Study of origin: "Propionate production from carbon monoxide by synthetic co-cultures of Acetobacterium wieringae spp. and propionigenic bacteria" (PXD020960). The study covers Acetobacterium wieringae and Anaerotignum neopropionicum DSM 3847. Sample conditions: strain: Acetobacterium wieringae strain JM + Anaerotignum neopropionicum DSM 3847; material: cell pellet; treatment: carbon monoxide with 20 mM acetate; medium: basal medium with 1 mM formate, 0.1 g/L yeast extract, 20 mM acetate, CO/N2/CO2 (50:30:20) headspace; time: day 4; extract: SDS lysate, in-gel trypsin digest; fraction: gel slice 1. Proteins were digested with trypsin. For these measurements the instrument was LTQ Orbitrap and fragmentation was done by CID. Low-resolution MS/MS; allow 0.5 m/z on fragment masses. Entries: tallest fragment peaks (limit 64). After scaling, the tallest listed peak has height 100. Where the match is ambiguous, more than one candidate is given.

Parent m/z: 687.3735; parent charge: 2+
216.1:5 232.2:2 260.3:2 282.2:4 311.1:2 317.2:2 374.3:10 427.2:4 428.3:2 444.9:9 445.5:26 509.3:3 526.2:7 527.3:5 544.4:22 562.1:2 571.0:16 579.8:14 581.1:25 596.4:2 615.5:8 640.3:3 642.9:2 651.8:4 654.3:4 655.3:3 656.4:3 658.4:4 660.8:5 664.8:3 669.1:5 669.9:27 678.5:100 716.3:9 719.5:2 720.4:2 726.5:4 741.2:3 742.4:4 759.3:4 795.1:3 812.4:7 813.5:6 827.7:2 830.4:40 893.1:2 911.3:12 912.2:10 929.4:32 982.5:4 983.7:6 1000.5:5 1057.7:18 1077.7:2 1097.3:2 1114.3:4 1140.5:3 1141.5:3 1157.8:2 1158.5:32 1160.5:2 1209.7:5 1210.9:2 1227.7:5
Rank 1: SQTQVNTAVANIK
Match confidence: almost certain
Elemental formula: C57H100N18O21
Calculated monoisotopic mass: 1372.7310 Da
Intensity explained: 69%
Bonds covered: 7 of 12
Neutral mass: 1372.732 Da
Residues whose order the peaks leave open: S1-Q2, Q4-N6, A8-A10
Peak annotations:
216.1 → b(2)
260.3 → y(2)
317.2 → b(3)
374.3 → y(3)
445.5 → y(4) or b(4)
526.2 → b(5)-H2O
544.4 → y(5) or b(5)
571.0 → y(11)-H2O++
579.8 → y(11)++
615.5 → y(6)
640.3 → b(6)-H2O
658.4 → b(6)
678.5 → precursor-H2O++
716.3 → y(7)
742.4 → b(7)-NH3
759.3 → b(7)
830.4 → y(8) or b(8)
911.3 → b(9)-H2O
929.4 → y(9) or b(9)
982.5 → b(10)-H2O
1000.5 → b(10)
1057.7 → y(10)
1158.5 → y(11)
1209.7 → b(12)-H2O
1210.9 → b(12)-H2O M+1
1227.7 → b(12)